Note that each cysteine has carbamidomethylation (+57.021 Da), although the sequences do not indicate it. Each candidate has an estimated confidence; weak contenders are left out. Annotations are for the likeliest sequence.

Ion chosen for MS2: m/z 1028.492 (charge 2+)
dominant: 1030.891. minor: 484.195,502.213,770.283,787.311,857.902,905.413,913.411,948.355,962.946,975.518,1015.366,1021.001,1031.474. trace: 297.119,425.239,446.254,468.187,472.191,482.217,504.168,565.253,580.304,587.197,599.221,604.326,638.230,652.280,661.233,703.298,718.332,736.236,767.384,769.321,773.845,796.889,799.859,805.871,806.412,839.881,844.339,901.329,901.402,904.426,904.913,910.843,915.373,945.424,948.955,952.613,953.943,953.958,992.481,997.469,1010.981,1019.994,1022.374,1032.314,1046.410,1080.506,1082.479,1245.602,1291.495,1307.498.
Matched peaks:
- y(4), 446.254
- y(6) +GT, 604.326
- y(17)++, 857.902
- b(5), 580.304
- b(9), 975.518
- b(16)++, 805.871
- b(18)++ +SQ, 913.411
- b(19)++ +V, 962.946
- y(7)-NH3, 718.332
- b(4)-H2O, 425.239
- b(18)-NH3++, 904.913
- b(19)-H2O++, 953.943
- parent-NH3++, 1019.994
Interpretation: DLLTHPQGISSGDMGTSQVL
Assignment confidence: 90%
Competing matches: nothing close
PTMs: none
Chemical formula: C86H142N24O32S
Matched intensity: 19%
Backbone bonds with an ion: 7 of 19
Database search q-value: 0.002
Measured neutral mass: 2054.969 Da

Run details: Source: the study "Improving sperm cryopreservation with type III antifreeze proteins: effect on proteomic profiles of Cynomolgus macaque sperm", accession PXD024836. The sample: organism: Macaca fascicularis; material: sperm. The protein sample was treated with trypsin for digestion. Source instrument: timsTOF Pro.